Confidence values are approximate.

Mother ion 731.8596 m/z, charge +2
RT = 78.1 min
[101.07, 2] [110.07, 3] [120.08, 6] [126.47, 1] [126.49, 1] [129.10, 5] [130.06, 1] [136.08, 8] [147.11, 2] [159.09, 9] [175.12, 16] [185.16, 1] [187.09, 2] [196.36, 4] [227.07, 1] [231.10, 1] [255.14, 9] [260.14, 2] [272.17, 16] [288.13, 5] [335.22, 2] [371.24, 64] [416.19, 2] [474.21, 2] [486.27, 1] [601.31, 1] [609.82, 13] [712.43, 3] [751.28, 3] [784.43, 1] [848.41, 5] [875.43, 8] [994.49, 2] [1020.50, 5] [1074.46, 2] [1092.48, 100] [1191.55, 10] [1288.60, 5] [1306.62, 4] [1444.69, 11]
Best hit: TEEVPVHPGMNPR (90%)
Molecular formula: C62H99N19O20S; Theoretical neutral mass: 1461.7034 Da; Precursor mass error: +0.8 ppm; Explained intensity: 18%; Backbone bonds with an ion: 3 of 12; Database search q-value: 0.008; Protein: Uncharacterized protein (SMACR_08204, A0A8S8ZES2); Protein's organism: Sordaria macrospora; Observed mass: 1461.705 Da
Explained peaks: 110.07 = imm(H), 175.12 = y(1), 231.10 = b(2), 255.14 = y(2)-17, 272.17 = y(2), 1191.55 = b(11), 1288.60 = b(12)

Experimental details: The sample material stems from Sordaria macrospora. The enzyme used for digestion was trypsin.